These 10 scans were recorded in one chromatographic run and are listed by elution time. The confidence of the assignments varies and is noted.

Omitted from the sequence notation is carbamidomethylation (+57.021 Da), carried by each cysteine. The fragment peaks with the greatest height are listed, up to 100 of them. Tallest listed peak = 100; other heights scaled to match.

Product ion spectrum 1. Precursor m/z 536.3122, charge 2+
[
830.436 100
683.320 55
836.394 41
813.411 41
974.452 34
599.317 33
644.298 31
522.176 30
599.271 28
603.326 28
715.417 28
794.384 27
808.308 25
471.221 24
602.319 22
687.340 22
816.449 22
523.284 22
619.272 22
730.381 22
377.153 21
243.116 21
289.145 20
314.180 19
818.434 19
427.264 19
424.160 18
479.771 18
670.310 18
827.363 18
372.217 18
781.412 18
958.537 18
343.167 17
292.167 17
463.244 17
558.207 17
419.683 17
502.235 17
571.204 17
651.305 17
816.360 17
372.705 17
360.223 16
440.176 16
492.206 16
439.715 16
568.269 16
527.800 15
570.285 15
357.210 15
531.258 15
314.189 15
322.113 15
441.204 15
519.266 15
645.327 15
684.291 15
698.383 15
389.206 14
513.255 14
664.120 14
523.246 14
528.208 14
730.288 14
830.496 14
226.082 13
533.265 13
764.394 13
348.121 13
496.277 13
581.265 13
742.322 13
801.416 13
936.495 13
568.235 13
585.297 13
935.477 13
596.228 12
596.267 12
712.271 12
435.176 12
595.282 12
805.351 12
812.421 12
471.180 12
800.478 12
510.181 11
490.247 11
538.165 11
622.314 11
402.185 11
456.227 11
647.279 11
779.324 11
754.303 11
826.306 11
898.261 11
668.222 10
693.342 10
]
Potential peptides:
* IKDINQNVK (70%)
Peak labels: [(360.223, "y3"), (602.319, "y5"), (715.417, "y6"), (830.436, "y7"), (958.537, "y8"), (479.771, "y8^2+"), (357.210, "b3"), (585.297, "y5-NH3"), (698.383, "y6-NH3"), (812.421, "y7-H2O"), (813.411, "y7-NH3"), (527.800, "prec-NH3^2+")]

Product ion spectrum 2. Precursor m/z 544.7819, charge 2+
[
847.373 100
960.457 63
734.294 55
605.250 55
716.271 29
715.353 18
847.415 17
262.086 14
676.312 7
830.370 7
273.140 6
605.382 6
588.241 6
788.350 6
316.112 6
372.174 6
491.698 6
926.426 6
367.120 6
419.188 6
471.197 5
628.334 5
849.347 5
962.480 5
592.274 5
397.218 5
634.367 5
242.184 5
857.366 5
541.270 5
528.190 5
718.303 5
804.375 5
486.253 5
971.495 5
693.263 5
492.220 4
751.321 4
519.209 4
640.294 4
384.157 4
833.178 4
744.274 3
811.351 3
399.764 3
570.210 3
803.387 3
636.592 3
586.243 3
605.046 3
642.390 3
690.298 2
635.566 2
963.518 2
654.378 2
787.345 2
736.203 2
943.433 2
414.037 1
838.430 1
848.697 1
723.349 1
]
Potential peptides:
* KLLEGEEDR (85%)
Peak labels: [(419.188, "y3"), (605.250, "y5"), (734.294, "y6"), (847.373, "y7"), (960.457, "y8"), (242.184, "b2"), (716.271, "y6-H2O"), (943.433, "y8-NH3"), (316.112, "internal EGE")]

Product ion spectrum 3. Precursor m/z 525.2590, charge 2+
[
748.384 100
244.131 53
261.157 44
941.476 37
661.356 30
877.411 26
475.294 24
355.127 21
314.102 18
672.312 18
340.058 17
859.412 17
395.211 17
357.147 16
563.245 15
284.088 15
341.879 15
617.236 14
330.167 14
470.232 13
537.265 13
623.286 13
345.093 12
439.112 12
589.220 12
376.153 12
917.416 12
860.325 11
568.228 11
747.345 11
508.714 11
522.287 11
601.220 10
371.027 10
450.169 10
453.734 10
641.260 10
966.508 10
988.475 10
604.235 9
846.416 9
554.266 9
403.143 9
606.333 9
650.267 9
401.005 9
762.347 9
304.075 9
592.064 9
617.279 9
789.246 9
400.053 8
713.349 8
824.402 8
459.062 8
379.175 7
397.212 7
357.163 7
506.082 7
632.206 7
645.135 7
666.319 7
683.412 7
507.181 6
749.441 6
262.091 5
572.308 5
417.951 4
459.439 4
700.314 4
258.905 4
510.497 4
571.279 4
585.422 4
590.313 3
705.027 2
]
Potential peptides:
* ATESADTINK (95%)
Peak labels: [(261.157, "y2"), (475.294, "y4"), (590.313, "y5"), (661.356, "y6"), (748.384, "y7"), (877.411, "y8"), (244.131, "y2-NH3"), (572.308, "y5-H2O"), (859.412, "y8-H2O"), (330.167, "internal DTI")]

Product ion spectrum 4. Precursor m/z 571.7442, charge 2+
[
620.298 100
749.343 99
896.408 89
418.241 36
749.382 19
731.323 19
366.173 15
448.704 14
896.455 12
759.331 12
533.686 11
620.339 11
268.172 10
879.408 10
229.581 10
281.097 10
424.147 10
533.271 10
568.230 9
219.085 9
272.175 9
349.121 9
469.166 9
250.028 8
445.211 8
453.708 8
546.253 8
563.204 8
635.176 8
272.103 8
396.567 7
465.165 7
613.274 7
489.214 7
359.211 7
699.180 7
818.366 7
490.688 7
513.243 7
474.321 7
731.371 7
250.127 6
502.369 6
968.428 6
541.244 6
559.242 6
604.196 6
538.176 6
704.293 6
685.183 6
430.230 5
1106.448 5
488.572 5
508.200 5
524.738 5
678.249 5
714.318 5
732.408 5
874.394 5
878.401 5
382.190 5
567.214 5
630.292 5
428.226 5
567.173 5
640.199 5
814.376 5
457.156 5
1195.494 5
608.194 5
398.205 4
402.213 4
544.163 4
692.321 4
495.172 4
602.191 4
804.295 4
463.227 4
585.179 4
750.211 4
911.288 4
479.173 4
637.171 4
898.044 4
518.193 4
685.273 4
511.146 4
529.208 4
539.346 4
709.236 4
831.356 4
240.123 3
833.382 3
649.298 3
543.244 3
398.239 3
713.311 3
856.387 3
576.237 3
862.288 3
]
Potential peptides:
* DMFESDKDR (90%)
Peak labels: [(418.241, "y3"), (533.271, "y4"), (620.298, "y5"), (749.343, "y6"), (896.408, "y7"), (448.704, "y7^2+"), (731.323, "y6-H2O"), (366.173, "y6-H2O^2+"), (878.401, "y7-H2O"), (479.173, "internal FESD")]

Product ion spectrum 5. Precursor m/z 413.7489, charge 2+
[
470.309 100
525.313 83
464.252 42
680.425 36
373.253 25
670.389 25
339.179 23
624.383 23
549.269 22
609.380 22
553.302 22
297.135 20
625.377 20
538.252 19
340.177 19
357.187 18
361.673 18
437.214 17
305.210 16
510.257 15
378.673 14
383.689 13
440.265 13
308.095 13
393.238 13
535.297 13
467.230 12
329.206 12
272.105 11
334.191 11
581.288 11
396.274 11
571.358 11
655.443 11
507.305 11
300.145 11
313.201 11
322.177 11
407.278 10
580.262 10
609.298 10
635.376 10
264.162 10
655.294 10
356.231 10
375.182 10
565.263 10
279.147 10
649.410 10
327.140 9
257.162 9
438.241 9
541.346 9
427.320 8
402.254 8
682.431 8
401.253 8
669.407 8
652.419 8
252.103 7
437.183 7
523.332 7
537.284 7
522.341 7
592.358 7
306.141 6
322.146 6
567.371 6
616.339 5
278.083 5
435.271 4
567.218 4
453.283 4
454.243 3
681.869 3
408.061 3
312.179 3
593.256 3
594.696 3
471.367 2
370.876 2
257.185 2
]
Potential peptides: unknown

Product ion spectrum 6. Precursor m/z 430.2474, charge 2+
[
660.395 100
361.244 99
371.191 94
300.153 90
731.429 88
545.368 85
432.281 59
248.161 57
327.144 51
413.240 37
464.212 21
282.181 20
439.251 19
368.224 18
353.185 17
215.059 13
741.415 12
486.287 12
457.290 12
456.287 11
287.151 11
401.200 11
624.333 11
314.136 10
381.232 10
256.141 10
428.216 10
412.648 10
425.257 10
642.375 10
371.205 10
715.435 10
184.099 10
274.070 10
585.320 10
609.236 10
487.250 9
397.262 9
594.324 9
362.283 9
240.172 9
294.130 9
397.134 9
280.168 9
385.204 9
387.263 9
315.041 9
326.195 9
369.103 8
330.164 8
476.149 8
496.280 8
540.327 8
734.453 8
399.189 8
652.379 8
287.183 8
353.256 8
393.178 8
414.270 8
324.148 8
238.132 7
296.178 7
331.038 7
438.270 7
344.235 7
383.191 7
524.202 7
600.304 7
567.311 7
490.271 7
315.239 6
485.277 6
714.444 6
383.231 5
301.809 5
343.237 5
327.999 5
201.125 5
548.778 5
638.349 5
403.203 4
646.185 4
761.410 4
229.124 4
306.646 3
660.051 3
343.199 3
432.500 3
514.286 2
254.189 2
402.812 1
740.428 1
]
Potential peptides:
* GAADLALTK (95%)
Peak labels: [(248.161, "y2"), (361.244, "y3"), (432.281, "y4"), (545.368, "y5"), (660.395, "y6"), (731.429, "y7"), (428.216, "b5"), (343.237, "y3-H2O"), (414.270, "y4-H2O"), (642.375, "y6-H2O"), (594.324, "b7-H2O"), (300.153, "internal ADL"), (371.191, "internal AADL"), (413.240, "internal DLAL")]

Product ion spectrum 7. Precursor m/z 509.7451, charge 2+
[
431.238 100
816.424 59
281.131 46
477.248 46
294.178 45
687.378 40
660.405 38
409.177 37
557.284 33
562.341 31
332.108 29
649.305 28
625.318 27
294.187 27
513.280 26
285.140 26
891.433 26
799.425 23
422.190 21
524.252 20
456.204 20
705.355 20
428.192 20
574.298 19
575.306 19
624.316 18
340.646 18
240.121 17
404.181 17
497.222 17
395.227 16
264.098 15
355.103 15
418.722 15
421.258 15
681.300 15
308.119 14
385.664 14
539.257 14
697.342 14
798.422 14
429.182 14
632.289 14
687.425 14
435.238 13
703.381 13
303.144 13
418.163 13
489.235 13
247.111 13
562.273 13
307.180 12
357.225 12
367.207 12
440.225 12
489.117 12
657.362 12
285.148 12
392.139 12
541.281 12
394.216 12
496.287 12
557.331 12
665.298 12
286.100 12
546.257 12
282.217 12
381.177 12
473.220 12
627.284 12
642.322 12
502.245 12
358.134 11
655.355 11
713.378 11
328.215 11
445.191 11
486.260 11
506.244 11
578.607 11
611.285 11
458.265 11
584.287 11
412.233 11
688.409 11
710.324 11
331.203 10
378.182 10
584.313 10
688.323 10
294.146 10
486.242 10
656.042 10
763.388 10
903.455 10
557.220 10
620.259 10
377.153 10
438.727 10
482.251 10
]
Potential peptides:
* DSEIIGDGGR (60%)
Peak labels: [(404.181, "y4"), (574.298, "y6"), (687.378, "y7"), (816.424, "y8"), (903.455, "y9"), (332.108, "b3"), (445.191, "b4"), (798.422, "y8-H2O")]

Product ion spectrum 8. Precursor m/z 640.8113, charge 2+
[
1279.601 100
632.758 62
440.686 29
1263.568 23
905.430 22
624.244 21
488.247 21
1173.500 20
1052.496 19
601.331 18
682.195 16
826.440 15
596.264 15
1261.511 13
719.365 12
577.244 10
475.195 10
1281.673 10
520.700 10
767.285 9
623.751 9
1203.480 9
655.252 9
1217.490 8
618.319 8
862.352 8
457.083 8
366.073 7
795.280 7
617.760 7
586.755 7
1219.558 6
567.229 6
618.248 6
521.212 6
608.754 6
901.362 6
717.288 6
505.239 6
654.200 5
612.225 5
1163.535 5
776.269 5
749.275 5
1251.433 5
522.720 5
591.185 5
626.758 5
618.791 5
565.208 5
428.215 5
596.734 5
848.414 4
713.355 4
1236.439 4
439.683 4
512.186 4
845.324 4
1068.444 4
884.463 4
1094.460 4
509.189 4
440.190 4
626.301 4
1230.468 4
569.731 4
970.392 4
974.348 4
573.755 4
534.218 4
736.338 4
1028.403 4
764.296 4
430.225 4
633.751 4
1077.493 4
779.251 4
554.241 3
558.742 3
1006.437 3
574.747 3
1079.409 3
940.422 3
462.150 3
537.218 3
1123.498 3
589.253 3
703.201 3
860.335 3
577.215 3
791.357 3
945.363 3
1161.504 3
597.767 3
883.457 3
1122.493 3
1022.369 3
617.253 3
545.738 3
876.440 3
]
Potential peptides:
* EVFGETLNESR (90%)
Peak labels: [(505.239, "y4"), (618.319, "y5"), (719.365, "y6"), (848.414, "y7"), (905.430, "y8"), (1052.496, "y9")]

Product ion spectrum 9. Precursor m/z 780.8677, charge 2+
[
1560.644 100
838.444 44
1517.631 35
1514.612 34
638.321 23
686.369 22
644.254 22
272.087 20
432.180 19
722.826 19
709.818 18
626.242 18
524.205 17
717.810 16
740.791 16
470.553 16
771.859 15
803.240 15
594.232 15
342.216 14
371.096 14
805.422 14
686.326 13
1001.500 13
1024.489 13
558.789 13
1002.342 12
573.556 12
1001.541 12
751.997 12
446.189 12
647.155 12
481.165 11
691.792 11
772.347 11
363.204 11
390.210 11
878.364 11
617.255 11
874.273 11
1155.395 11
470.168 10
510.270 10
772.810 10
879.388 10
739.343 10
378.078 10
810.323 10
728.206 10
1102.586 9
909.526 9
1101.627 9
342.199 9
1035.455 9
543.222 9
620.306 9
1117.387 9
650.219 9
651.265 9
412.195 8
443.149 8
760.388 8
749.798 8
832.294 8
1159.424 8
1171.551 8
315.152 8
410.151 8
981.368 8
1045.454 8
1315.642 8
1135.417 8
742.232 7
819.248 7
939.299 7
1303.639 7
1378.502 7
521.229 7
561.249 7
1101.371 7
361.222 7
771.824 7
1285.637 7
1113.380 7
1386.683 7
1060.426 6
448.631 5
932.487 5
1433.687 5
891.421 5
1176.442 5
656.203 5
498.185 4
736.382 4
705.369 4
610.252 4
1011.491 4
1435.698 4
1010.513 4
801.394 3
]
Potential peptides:
* NGSDSVYSLQFTSR (85%)
Peak labels: [(363.204, "y3"), (510.270, "y4"), (638.321, "y5"), (838.444, "y7"), (1001.500, "y8"), (810.323, "b8"), (620.306, "y5-H2O"), (686.326, "y12-H2O^2+"), (443.149, "b5-H2O"), (771.859, "prec-H2O^2+"), (772.347, "prec-NH3^2+")]

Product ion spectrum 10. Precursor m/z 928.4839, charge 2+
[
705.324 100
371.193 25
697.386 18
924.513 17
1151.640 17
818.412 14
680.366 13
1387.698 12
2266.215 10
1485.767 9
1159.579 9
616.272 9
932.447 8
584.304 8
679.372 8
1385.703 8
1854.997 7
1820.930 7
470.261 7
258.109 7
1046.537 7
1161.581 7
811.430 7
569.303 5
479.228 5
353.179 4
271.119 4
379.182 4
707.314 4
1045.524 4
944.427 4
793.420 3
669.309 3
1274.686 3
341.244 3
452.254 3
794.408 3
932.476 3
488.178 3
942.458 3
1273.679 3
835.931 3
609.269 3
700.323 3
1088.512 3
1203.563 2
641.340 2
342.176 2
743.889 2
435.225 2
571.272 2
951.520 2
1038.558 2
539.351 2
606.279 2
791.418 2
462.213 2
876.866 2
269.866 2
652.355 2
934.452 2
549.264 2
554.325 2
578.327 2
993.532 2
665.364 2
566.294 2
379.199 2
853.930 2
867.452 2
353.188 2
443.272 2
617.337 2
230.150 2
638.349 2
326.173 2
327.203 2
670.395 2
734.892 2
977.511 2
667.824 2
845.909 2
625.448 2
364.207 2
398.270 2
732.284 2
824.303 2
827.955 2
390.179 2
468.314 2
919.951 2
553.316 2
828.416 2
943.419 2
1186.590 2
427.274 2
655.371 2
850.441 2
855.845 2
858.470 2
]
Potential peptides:
* ELQVNIPQCEQELKK (85%)
Peak labels: [(1159.579, "y9"), (1485.767, "y12"), (371.193, "b3"), (470.261, "b4"), (584.304, "b5"), (697.386, "b6"), (353.179, "b3-H2O"), (452.254, "b4-H2O"), (566.294, "b5-H2O"), (679.372, "b6-H2O"), (680.366, "b6-NH3"), (327.203, "internal VNI"), (342.176, "internal QVN")]

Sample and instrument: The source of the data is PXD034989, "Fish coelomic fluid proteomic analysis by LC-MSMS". Enzyme used for proteolysis: trypsin. For these measurements the instrument was timsTOF Pro.